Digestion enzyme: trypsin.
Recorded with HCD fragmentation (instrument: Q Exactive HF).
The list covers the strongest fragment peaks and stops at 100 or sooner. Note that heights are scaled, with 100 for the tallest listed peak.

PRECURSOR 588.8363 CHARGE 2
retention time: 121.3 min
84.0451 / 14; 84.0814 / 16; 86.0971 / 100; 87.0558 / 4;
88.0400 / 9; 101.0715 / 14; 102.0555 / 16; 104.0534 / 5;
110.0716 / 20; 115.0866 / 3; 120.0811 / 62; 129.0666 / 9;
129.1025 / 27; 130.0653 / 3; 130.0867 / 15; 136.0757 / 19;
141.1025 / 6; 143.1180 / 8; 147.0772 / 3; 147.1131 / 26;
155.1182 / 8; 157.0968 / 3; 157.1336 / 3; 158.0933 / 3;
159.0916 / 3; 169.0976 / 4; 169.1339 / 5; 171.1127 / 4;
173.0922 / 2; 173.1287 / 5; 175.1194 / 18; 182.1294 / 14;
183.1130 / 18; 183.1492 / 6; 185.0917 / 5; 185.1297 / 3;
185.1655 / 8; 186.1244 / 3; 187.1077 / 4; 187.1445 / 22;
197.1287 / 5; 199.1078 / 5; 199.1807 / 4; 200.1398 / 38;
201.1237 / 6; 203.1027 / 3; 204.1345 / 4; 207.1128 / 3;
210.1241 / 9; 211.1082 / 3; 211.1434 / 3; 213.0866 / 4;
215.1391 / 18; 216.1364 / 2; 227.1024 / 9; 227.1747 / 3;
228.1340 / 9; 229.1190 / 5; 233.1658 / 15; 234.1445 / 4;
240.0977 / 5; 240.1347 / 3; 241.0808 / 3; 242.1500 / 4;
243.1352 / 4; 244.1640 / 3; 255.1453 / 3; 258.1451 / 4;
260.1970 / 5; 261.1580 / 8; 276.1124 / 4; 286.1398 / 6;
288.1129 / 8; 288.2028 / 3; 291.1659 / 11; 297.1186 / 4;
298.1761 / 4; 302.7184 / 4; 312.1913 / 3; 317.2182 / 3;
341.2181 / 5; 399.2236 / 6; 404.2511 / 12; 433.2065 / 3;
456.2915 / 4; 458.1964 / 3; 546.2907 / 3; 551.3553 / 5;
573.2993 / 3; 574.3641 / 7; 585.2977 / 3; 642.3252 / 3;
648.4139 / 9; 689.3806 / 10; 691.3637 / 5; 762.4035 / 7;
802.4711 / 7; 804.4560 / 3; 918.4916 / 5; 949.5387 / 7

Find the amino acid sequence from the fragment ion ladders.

Converting the precursor at m/z 588.8363 (2+) to neutral mass gives 1175.658 Da.

y ladder, starting at 19.018 for water plus a proton, read from the C-terminus:
y1 147.1131: +128.0953 = K
y2 234.1445: +87.0314 = S
y3 291.1659: +57.0214 = G
y4 404.2511: +113.0852 = L/I
y6 574.3641: +170.1130 = a gap that may be A + V, or G + L/I (this step gives no order)
y7 689.3806: +115.0165 = D
y8 802.4711: +113.0905 = L/I
y9 949.5387: +147.0676 = F
The whole peptide (MH+) lies 227.13 above the last y ion, matching a gap that may be A + R, or L/I + N, or Q + V (this step gives no order)

Putting the steps together: [227.13 Da]FLD[170.1130 Da]LGSK. This is not a full sequence. Leu and Ile weigh the same, so both are written L.

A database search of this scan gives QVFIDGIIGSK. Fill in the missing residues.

227.13 = QV (calculated 227.127)
170.1130 = GI (calculated 170.106)
Peptide mass: 1175.655 Da (calculated).

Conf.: 99%
Annotation:
y1 147.1131
y2 234.1445
y3 291.1659
y4 404.2511
y6 574.3641
y7 689.3806
y8 802.4711
y9 949.5387
b2 228.1340
y1-H2O 129.1025
y1-NH3 130.0867
y2-H2O 216.1364
b2-H2O 210.1241
b2-NH3 211.1082
b5-H2O 585.2977
b6-H2O 642.3252
a1 101.0715
a2 200.1398
int(IGS-H2O) 240.1347
int(IGS) 258.1451
int(IDG) 286.1398
int(GIIG) 341.2181
int(IDGI) 399.2236
int(FIDG) 433.2065
Q-NH3 immonium 84.0451
K-NH3 immonium 84.0814
L/I immonium 86.0971
D immonium 88.0400
F immonium 120.0811